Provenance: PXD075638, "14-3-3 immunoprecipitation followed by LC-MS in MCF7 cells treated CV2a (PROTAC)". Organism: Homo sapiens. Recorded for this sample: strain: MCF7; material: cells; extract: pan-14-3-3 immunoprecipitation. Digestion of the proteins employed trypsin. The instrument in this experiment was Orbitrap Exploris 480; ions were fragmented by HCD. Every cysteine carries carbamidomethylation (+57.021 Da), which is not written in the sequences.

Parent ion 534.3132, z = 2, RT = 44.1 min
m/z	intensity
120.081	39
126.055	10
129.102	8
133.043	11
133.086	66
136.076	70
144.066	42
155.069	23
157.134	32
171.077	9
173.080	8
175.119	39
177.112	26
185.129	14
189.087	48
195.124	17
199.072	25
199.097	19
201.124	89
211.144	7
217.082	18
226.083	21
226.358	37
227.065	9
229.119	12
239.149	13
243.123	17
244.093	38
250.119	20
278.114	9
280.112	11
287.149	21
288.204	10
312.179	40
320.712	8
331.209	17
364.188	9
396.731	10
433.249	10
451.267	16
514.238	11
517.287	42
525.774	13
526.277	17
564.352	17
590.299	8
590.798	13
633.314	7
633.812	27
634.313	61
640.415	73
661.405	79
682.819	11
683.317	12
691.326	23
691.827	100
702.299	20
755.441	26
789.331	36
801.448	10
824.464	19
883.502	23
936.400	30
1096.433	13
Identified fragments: 640.415 = y6; 175.119 = y1; 157.134 = a2; 755.441 = y7; 883.502 = y8; 185.129 = b2; 288.204 = y2; 433.249 = y8-H2O^2; 320.712 = y6^2
Best candidate: ALQDPALALR, probable, 90%
Modified residues: none
Error: -1.5 ppm
Bond coverage: 5 of 9
Observed mass: 1066.612 Da
Order not fixed by the main ion series: A1-L2, P5-A8
Another precursor seems to contribute: ENYPLYIR, charge 2, m/z 534.28; its peaks: 244.093 = b2; 451.267 = y3; 564.352 = y4; 661.405 = y5; 824.464 = y6